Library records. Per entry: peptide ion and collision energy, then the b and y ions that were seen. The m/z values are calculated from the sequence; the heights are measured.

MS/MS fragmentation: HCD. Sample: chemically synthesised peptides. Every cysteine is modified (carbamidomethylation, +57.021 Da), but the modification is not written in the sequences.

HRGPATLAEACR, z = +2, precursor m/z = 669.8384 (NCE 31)
175.119	290	y1
294.167	480	b2
406.187	390	y3
467.249	60	b9(2+)
502.767	90	b10(2+)
519.279	60	b5
601.309	150	y11(2+)
804.448	50	b8
933.490	270	b9
988.488	180	y9
1004.527	90	b10
1045.510	999	y10
1164.558	60	b11

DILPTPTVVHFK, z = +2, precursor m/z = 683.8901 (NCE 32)
147.113	40	y1
229.118	999	b2
294.181	90	y2
342.202	80	b3
414.242	490	y7(2+)
431.240	280	y3
464.766	90	y8(2+)
513.293	150	y9(2+)
530.309	150	y4
569.835	90	y10(2+)
629.377	70	y5
730.425	80	y6
827.477	869	y7
928.525	160	y8
1025.578	899	y9
1138.662	50	y10

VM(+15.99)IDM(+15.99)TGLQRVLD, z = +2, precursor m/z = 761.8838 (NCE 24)
247.111	609	b2
346.197	30	y3
360.195	160	b3
475.222	100	b4
502.298	190	y4
582.290	30	y10(2+)
589.289	360	b10(2+)
622.258	60	b5
630.357	160	y5
638.832	999	y11(2+)
695.365	599	b12(2+)
712.350	100	y12(2+)
723.305	50	b6
743.441	50	y6
780.327	20	b7
800.462	170	y7
893.411	40	b8
901.510	130	y8
1021.469	50	b9
1048.546	90	y9
1163.573	220	y10
1177.570	40	b10
1276.657	320	y11

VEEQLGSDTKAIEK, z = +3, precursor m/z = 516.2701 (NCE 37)
147.113	347	y1
229.118	763	b2
276.155	319	y2
345.213	166	y6(2+)
358.161	83	b3
389.239	153	y3
402.727	55	y7(2+)
446.243	97	y8(2+)
460.277	458	y4
474.753	444	y9(2+)
486.219	55	b4
531.295	250	y10(2+)
588.372	180	y5
595.325	28	y11(2+)
659.846	55	y12(2+)
689.419	333	y6
724.367	42	y13(2+)
804.446	222	y7
891.478	236	y8
948.500	999	y9
1061.584	416	y10

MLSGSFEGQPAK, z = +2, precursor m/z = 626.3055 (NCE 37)
147.113	190	y1
218.150	120	y2
245.132	190	b2
315.203	999	y3
332.164	50	b3
432.217	90	y8(2+)
443.261	20	y4
500.283	200	y5
629.325	140	y6
776.394	80	y7
863.426	60	y8
920.447	120	y9
1007.479	310	y10
1120.563	40	y11

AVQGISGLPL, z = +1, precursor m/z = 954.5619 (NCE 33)
171.113	170	b2
229.155	759	y2
299.171	689	b3
342.239	40	y3
356.193	999	b4
469.277	370	b5
556.309	310	b6
613.330	809	b7
726.414	400	b8

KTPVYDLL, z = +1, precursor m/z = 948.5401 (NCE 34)
230.150	170	b2
245.186	340	y2
327.203	50	b3
426.271	190	b4
523.276	160	y4
589.334	170	b5
704.361	330	b6
719.397	999	y6
817.445	190	b7
820.445	120	y7

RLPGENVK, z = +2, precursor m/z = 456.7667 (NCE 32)
147.113	420	y1
246.181	140	y2
270.192	200	b2
277.158	30	b5(2+)
334.180	50	b6(2+)
360.224	50	y3
424.267	60	b4
546.288	30	y5
553.309	380	b5
643.341	110	y6
667.352	999	b6
766.421	260	b7